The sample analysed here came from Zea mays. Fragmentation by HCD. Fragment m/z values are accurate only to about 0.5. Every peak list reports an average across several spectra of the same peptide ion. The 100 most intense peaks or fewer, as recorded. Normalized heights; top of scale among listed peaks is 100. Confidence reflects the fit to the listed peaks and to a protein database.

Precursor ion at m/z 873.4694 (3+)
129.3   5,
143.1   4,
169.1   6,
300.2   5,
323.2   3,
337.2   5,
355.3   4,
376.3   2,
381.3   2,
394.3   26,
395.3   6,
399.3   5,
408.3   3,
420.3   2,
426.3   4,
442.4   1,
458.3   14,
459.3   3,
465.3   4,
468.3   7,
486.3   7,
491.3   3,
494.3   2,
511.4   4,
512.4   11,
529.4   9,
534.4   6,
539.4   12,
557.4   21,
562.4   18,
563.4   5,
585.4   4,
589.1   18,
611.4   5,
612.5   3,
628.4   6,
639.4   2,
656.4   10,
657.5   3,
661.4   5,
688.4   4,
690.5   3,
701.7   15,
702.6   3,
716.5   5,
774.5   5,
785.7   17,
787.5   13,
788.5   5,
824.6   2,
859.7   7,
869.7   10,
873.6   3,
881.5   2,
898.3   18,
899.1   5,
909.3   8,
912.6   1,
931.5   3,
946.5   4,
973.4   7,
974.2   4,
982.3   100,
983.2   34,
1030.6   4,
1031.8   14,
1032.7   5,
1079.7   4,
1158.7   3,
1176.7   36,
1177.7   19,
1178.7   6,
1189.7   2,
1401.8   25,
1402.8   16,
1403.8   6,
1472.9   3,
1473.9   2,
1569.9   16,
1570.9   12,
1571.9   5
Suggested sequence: ASGLEVVPAGPAPAPQPPAHLEASQVK
Certainty: 0.99
Mods: none | Chemical formula: C117H188N32O36 | Calculated monoisotopic mass: 2617.3864 Da | Share of listed intensity explained: 58% | Bonds covered: 11 of 26 | Order taken from the database: A1-E5, P8-A9, P11-A12, P15-Q16, P17-H20, E22-K27
Assignments:
661.4  y6
774.5  y7
1176.7  y11
589.1  y11(2+)
1401.8  y13
701.7  y13(2+)
1472.9  y14
1569.9  y15
785.7  y15(2+)
869.7  y17(2+)
898.3  y18(2+)
982.3  y20(2+)
1031.8  y21(2+)
458.3  b5
557.4  b6
656.4  b7
824.6  b9
881.5  b10
1158.7  y11-H2O
539.4  b6-H2O
529.4  a6
628.4  a7
459.3  b5 M+1
657.5  b7 M+1
1177.7  y11 M+1
1402.8  y13 M+1
1473.9  y14 M+1
1570.9  y15 M+1